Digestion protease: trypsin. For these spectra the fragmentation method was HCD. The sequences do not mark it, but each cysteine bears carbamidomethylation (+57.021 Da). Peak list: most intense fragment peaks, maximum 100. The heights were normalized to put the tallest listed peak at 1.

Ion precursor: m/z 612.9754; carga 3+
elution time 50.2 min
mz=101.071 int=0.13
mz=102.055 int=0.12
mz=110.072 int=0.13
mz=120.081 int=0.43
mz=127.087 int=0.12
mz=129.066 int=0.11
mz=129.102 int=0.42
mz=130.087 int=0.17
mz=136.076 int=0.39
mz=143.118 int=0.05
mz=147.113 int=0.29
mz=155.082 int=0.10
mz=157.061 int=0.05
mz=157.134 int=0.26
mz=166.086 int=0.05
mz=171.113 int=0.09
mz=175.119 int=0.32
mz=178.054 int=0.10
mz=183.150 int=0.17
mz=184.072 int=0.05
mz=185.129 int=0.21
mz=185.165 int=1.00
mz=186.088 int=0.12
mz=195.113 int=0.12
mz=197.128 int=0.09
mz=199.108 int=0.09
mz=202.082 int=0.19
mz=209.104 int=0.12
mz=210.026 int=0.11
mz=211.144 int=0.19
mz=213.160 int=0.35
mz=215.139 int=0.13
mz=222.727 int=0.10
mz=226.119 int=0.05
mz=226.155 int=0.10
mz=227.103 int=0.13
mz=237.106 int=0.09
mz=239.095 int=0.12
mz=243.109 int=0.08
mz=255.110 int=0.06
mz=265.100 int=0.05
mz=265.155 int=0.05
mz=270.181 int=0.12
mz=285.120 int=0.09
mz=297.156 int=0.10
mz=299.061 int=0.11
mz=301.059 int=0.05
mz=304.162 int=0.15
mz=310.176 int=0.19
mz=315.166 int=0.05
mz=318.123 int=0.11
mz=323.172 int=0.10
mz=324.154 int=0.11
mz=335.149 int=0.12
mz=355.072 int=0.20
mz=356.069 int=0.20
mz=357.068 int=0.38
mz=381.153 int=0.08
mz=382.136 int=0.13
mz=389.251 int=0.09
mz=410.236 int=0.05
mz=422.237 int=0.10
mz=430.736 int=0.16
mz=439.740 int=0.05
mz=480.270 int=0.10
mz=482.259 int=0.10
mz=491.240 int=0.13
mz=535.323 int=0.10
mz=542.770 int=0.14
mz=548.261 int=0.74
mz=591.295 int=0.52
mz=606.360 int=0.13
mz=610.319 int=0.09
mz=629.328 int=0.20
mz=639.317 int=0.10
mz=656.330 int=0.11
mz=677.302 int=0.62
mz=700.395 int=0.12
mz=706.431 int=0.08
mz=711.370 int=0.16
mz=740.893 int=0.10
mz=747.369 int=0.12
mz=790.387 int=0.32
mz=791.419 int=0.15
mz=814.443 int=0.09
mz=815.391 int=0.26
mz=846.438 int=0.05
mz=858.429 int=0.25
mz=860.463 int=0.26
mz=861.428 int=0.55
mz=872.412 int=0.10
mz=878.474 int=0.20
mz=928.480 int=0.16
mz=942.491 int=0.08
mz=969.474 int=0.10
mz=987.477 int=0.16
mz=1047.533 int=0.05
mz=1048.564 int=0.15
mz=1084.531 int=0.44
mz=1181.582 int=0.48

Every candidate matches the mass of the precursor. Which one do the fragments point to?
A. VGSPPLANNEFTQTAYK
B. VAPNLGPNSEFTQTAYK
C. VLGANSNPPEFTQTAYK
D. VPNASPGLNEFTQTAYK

Option C. A count of matched b and y ions gives 7 for A, 8 for B, 14 for C and 8 for D.

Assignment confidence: firm
Fragment assignments:
- 101.071: Imm-Q
- 102.055: Imm-E
- 120.081: Imm-F
- 129.102: y1-H2O
- 130.087: y1-NH3
- 136.076: Imm-Y
- 147.113: y1
- 185.165: a2
- 213.160: b2
- 243.109: int(GAN)
- 270.181: b3
- 310.176: y2
- 324.154: int(PPE)
- 482.259: y4
- 542.770: y9 2+
- 591.295: y10 2+
- 610.319: y5
- 656.330: b7
- 711.370: y6
- 858.429: y7
- 969.474: y8-H2O
- 987.477: y8
- 1084.531: y9
- 1181.582: y10